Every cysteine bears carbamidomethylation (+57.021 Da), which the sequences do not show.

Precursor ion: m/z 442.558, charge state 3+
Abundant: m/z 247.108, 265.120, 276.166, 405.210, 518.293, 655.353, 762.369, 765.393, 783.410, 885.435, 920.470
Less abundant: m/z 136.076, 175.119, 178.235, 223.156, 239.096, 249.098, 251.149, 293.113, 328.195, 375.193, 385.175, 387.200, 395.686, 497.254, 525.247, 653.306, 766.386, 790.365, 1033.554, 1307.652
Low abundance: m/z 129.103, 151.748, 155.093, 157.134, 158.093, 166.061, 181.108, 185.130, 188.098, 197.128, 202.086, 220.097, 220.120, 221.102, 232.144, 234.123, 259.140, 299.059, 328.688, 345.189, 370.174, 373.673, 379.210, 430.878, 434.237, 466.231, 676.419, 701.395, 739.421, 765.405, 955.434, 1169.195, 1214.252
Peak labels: y(1) = 175.119; y(2) = 276.166; y(3) = 405.210; y(4) = 518.293; y(5) = 655.353; y(6) = 783.410; y(7) = 920.470; y(8) = 1033.554; y(8)+++ = 345.189; b(2) = 293.113; y(1)-NH3 = 158.093; y(2)-NH3 = 259.140; y(3)-H2O = 387.200; y(6)-H2O = 765.405; y(6)-NH3 = 766.386; b(4)-H2O = 525.247; b(5)-H2O = 653.306; b(6)-H2O = 790.365; b(6)-H2O++ = 395.686; a(2) = 265.120; int LH-CO = 223.156; int LH = 251.149; int LHQ = 379.210; imm. Y = 136.076
Peptide: EYLHQHLETR (0.99)
Chemical formula: C58H88N18O18 | Calculated mass: 1324.6524 Da | Observed mass: 1324.652 Da | Order taken from the database: E1-Y2

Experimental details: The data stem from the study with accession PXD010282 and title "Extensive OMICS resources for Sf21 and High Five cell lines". Species in the dataset: Spodoptera frugiperda and Trichoplusia ni. Cleavage enzyme: trypsin. Fragment peaks have been charge-reduced to 1+ wherever their charge could be determined.